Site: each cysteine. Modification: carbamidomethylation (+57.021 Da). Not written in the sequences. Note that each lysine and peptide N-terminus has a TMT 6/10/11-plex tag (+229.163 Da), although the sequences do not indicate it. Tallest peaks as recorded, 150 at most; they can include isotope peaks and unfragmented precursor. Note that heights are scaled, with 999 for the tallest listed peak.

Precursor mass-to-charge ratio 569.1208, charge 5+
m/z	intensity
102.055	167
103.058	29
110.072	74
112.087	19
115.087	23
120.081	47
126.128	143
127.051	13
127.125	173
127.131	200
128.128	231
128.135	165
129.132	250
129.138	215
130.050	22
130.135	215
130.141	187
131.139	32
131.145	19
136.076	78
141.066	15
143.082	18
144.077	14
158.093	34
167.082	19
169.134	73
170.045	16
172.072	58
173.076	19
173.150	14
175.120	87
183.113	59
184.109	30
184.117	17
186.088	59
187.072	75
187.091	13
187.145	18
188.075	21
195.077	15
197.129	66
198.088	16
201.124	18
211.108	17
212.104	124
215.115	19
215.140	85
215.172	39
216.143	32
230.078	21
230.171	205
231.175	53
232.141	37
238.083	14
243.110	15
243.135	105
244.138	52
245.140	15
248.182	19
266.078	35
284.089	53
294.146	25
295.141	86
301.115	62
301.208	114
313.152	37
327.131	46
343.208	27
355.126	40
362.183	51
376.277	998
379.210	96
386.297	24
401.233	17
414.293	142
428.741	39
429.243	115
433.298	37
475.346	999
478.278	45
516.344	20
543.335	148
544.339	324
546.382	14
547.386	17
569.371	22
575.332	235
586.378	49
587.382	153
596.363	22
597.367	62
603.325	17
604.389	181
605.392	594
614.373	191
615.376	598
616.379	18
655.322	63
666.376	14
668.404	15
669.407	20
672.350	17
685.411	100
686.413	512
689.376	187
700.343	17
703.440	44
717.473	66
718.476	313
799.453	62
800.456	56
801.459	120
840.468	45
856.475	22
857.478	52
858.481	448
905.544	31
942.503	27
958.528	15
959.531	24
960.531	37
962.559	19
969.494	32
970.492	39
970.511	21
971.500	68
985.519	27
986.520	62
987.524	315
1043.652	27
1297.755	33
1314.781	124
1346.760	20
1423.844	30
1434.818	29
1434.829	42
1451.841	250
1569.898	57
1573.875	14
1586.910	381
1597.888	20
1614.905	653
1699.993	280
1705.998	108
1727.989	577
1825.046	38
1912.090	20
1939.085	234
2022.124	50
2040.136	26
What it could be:
1. KVIEDRDHYIPNTLNPVFGR	very strong, 99%
Precursor error: -0.9 ppm
Backbone bonds with an ion: 14 of 19
Organism: Homo sapiens
Neutral mass: 2840.568 Da
Order not shown by the fragments: K1-D5, R6-D7
Assignments: b9 1614.91 | b10 1727.99 | a9 1586.91 | a10 1699.99 | b8 1451.84 | tag reporter 129.13 | y5 575.33 | b12 1939.09 | tag reporter 128.13 | tag reporter 130.14 | tag reporter 129.14 | cleaved tag 230.17 | tag reporter 127.13 | tag reporter 130.14 | y6 689.38 | tag reporter 127.13 | imm E 102.06 | tag reporter 128.14 | tag reporter 126.13 | b7 1314.78 | y3 379.21 | y1 175.12 | int(PNT-H2O) 295.14 | imm Y 136.08 | imm H 110.07 | cleaved tag isotope 231.18 | y3-NH3 362.18 | b13-H2O 2022.12 | imm F 120.08 | y4 478.28 | b11 1825.05 | int(PNT) 313.15 | y2 232.14 | y1-NH3 158.09 | b7-NH3 1297.76 | tag reporter 131.14 | a8 1423.84 | imm E isotope 103.06 | b8-NH3 1434.82 | b5 1043.65 | b13 2040.14 | b9-NH3 1597.89 | tag reporter 131.15 | y2-NH3 215.12 | imm R-NH3 112.09 | y6-NH3 672.35

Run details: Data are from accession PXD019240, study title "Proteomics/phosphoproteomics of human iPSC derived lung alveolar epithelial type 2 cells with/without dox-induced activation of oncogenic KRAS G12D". Organism: Homo sapiens. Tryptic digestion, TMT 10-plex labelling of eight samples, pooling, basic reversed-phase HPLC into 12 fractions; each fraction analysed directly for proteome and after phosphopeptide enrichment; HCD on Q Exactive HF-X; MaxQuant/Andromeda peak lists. Experimental condition: strain: iPSC line with NKX2-1 GFP and SFTPC tdTomato reporters; material: iPSC-derived alveolar epithelial type 2 cells; genotype: doxycycline-inducible KRAS G12D in AAVS1; extract: whole proteome; tmt mix: doxycycline vs vehicle. Proteolytic enzyme: trypsin. Source instrument: Q Exactive HF-X. Processing: isotope clusters collapsed and converted to charge 1; other peaks left as measured.